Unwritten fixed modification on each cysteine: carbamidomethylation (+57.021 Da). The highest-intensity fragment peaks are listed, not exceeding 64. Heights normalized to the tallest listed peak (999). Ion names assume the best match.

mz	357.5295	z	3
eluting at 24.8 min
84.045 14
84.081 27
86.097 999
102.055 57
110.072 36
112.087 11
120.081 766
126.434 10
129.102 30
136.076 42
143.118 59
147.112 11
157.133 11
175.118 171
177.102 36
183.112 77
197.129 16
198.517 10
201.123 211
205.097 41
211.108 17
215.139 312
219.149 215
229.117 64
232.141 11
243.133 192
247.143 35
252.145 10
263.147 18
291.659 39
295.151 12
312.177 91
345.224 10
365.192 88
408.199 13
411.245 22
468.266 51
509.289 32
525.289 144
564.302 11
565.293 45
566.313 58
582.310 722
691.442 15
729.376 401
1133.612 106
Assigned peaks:
* 86.097 = immonium L/I
* 120.081 = immonium F
* 582.310 = y6
* 729.376 = y7
* 215.139 = a2
* 219.149 = internal VF-CO
* 201.123 = internal EV-CO
* 243.133 = b2
* 175.118 = y1
* 525.289 = y5
* 312.177 = y2
* 365.192 = y7++
* 229.117 = internal EV
* 102.055 = immonium E
* 468.266 = y4
* 205.097 = internal FG
* 291.659 = y6++
* 110.072 = immonium H
* 177.102 = internal FG-CO
* 247.143 = internal VF
* 411.245 = y3
* 263.147 = y5++
* 211.108 = internal EV-H2O
* 84.045 = immonium E-H2O
* 295.151 = y2-NH3
* 112.087 = immonium R-NH3
Potential peptides:
1. IEVFGGGVHR: very high, 99%
Calculated mass: 1069.5669 Da | Error: -0.2 ppm | Explained intensity: 89% | Backbone bonds with an ion: 8 of 9 | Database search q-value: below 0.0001 | Source protein: Protein SDS23 (SMACR_03525, A0A8S9A3Z6) | Residues: 233-242 | Species: Sordaria macrospora | Measured neutral mass: 1069.567 Da | Order taken from the database: I1-E2

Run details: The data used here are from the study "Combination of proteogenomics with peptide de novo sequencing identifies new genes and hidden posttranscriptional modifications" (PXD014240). Derived from Sordaria macrospora. Sample conditions: strain: R19027 (wild type); genotype: wild type; genome: PRJNA391581; material: mycelium; time: 7 days; medium: BMM liquid medium; method: trypsin digestion, pH 8. Digest: trypsin.